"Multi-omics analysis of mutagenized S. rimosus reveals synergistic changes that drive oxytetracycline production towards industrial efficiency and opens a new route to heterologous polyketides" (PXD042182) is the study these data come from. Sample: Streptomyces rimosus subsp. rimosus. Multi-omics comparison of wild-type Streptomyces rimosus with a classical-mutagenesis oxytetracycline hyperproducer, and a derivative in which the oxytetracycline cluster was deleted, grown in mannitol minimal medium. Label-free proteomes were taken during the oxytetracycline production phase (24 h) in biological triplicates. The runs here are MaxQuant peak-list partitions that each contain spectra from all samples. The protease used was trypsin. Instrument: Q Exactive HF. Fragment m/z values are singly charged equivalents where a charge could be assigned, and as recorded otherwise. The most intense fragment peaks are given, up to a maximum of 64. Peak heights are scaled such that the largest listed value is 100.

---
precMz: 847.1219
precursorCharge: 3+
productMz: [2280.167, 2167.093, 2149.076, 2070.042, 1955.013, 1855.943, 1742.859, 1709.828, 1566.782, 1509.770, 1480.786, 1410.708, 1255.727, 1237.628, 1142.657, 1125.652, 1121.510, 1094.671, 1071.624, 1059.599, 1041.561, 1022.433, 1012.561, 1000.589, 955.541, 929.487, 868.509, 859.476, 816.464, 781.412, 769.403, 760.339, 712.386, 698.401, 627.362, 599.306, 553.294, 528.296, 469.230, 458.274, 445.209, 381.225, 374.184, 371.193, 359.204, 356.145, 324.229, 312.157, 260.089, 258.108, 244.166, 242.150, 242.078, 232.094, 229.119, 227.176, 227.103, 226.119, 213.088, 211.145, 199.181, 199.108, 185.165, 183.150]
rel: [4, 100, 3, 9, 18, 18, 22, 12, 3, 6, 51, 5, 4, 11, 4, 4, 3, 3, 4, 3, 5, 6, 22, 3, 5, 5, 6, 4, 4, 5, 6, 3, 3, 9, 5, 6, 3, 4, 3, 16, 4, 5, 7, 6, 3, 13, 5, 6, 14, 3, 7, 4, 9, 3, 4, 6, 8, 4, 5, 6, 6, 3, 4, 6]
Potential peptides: {"LGAELDLFSIPEELGSGLAVFHPK": "near certain"}
PTMs: none | Chemical formula: C118H183N27O35 | Backbone bonds with an ion: 14 of 23 | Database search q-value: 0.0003 | Protein's organism: Streptomyces rimosus | Neutral mass: 2538.344 Da
Labelled peaks: 242.150 b3, 244.166 y2, 258.108 internal GAE, 356.145 internal PEE, 371.193 b4, 381.225 y3, 469.230 internal IPEE, 528.296 y4, 599.306 b6, 627.362 y5, 698.401 y6, 712.386 b7, 868.509 y8, 955.541 y9, 1012.561 y10, 1041.561 b10-H2O, 1125.652 y11, 1480.786 y14